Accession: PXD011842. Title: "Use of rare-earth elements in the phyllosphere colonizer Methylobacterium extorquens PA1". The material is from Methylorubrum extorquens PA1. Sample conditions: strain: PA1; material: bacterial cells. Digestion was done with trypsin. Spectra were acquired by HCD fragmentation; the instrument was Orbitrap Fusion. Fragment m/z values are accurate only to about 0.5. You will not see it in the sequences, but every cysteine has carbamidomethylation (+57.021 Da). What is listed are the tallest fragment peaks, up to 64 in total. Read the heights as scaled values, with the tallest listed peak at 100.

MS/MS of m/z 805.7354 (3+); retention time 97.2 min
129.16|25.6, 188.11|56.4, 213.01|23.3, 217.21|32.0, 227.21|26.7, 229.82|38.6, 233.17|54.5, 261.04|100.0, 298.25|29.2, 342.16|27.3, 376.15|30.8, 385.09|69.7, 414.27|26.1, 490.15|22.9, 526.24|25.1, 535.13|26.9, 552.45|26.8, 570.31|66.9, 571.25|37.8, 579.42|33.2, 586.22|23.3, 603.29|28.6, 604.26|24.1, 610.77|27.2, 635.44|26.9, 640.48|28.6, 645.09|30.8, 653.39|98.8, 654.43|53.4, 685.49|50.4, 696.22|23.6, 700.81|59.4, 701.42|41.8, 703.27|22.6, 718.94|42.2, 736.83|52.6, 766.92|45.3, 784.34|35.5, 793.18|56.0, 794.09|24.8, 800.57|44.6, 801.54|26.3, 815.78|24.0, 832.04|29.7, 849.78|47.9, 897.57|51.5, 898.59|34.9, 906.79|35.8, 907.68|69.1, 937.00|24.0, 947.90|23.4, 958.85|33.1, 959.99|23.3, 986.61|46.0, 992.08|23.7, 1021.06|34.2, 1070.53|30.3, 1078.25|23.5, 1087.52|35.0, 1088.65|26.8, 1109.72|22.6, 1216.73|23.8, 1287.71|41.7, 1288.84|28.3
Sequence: MEDNLDLIALAETWDN(deam)GKPIR - very strong, 98%
Modified residues: deamidation on N16; Molecular formula: C105H167N27O36S; Calculated mass: 2414.1788 Da; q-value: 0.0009; Neutral mass: 2414.184 Da; Residues the ladder does not order: M1-E2, G17-K18, P19-R21
Peak annotations: y3 +PIR (385.09), y5 +GK (570.31), y6 +N(deam) (685.49), y7 +D (800.57), y8 +W (986.61), y9 +T (1087.52), y10 +E (1216.73), y11 +A (1287.71), y12^2 +L (700.81), y13^2 +A (736.83), y14^2 +I (793.18), y15^2 +L (849.78), y16^2 +D (906.79), y19^2 +DNL (1078.25), b2 +ME (261.04), b3 +D (376.15), b4 +N (490.15), b5 +L (603.29), y5-18 (552.45), y11-18^2 (635.44), b5-17 (586.22), a2 (233.17), y7 M+1 (801.54), y9 M+1 (1088.65), y11 M+1 (1288.84)